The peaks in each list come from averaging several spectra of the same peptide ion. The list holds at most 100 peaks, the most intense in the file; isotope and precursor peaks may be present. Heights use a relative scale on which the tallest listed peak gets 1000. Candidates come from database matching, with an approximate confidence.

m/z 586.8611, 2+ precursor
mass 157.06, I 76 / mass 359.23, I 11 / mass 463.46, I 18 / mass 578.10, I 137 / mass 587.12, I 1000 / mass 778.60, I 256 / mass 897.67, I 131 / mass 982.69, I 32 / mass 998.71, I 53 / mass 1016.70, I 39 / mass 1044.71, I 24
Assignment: RPLLAVQFTK, probability 0.90
Mods: none | Molecular formula: C55H93N15O13 | Stretches of unproven order: P2-Q7, F8-K10
Annotated peaks: 1016.70 (y9); 778.60 (b7); 578.10 (p-H2O++)

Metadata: The specimen is from Zea mays. Precursor fragmentation: HCD. Expect fragment mass errors of up to 0.5 m/z.